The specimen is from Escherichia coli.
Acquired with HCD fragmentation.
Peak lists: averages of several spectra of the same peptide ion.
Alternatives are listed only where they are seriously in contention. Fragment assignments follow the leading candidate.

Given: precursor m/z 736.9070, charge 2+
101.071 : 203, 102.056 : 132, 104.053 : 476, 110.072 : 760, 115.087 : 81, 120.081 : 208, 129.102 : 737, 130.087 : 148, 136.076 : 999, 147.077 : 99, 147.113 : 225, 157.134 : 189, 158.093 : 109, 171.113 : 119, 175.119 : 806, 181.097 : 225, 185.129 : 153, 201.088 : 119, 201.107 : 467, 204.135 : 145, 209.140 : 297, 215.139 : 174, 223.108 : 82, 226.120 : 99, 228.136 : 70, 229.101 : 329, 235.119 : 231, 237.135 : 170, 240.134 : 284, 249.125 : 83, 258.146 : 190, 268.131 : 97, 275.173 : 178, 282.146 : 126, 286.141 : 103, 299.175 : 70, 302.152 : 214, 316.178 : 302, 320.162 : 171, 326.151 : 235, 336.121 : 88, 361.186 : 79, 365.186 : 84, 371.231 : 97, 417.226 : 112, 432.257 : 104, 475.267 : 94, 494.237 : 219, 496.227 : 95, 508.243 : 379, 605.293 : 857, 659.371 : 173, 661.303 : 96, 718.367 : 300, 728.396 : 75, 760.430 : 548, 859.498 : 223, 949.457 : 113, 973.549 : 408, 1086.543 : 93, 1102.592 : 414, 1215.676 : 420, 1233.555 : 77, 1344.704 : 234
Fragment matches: 175.12 y1 | 432.26 y4 | 659.37 y6 | 760.43 y7 | 859.50 y8 | 973.55 y9 | 1102.59 y10 | 1215.68 y11 | 1344.70 y12 | 258.15 b2 | 371.23 b3 | 158.09 y1-NH3 | 240.13 b2-H2O | 728.40 p-NH3++ | 102.06 imm. E
Best match: KEIENVTNITGVR
Estimated probability: 99%
Theoretical neutral mass: 1471.7995 Da; Source protein: Sulfur carrier protein FdhD (fdhD, P32177); Residues: 7-19; Species: Escherichia coli; Stretches of unproven order: N8-I9, T10-V12